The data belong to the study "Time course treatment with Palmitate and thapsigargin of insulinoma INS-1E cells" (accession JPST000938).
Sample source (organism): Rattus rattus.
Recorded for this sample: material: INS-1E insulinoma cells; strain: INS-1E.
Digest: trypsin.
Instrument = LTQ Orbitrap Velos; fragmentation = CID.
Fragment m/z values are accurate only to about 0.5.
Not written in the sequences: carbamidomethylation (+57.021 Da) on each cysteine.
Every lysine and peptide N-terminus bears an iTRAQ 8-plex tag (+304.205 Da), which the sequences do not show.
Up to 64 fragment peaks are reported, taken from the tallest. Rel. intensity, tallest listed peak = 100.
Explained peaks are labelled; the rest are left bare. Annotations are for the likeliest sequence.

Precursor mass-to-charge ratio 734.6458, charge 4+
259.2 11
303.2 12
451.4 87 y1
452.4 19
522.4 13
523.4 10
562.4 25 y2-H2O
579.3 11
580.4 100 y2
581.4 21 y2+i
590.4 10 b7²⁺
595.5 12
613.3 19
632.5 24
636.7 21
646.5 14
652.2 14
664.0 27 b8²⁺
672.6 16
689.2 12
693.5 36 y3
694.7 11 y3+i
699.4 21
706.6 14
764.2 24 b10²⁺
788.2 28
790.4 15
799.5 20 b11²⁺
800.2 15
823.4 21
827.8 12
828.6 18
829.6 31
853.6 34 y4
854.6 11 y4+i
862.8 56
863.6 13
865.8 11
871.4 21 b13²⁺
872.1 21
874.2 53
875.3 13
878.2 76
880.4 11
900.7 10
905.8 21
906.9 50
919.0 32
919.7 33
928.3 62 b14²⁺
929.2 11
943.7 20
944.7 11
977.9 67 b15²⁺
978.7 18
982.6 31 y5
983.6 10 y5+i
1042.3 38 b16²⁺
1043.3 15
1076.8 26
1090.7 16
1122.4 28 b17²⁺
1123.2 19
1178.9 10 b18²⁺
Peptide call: FVEVERDFLSAGSLVECLEK (very high)
PTMs: only the fixed ones; Formula: C117[13C]14H211N31[15N]2O40S; Intensity explained: 42%; Measured neutral mass: 2934.554 Da; Residues whose order the peaks leave open: F1-D7, L9-S10, G12-S13